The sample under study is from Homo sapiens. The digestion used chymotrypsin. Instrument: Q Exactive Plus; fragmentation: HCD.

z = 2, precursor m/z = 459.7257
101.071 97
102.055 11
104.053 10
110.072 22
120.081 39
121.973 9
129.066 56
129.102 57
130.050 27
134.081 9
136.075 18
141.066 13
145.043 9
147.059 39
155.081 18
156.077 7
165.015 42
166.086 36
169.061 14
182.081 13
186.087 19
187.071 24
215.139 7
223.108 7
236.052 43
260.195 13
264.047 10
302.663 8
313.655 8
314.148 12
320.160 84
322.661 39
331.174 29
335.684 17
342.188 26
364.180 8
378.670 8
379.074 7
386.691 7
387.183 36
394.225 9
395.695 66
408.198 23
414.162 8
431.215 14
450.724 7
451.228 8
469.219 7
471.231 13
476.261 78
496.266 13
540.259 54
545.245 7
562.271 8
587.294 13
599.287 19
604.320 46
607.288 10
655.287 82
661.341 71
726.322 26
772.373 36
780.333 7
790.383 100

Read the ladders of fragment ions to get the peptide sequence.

Precursor m/z = 459.7257, charge = 2+, neutral mass = 917.437 Da.

y series from the C-terminal end, starting value H2O + H+ (19.018):
y1 166.086: +147.068 = F
y2 223.108: +57.022 = G
y3 320.160: +97.052 = P
y4 476.261: +156.101 = R
y5 604.320: +128.059 = Q
y6 661.341: +57.021 = G
y7 790.383: +129.042 = E
Last y ion to MH+: 128.06 = a gap consistent with Q, or A + G

b ions: N-terminus first, starting mass one proton (1.007):
b 129.066: +128.059 = a gap consistent with Q, or A + G
b 599.287: +470.221 = a gap that this step does not resolve
Last b -> MH+ - H2O (whole peptide): 301.15 = a gap that this step does not resolve

Partial sequence: <128.059>EGQRPGF.

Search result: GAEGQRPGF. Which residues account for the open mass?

GA accounts for the 128.059 gap (calc. 128.059).
Its calculated mass is 917.436 Da, and the precursor gives 917.437.

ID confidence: 99%
Labelled peaks: y7 at 790.383, a2 at 101.071, y3 at 320.160, y4 at 476.261, y6 at 661.341, y7(2+) at 395.695, b2 at 129.066, y5 at 604.320, imm F at 120.081, y6-NH3(2+) at 322.661, y7-H2O at 772.373, y1 at 166.086, y7-NH3(2+) at 387.183, y6(2+) at 331.174, int(GQR) at 342.188, int(EG) at 187.071, int(GQ) at 186.087, b6 at 599.287, int(PG) at 155.081, y8(2+) at 431.215, int(EG-H2O) at 169.061, y5-NH3 at 587.294, int(EGQR) at 471.231, imm E at 102.055, y5(2+) at 302.663, y2 at 223.108, precursor-H2O(2+) at 450.724, y7-H2O(2+) at 386.691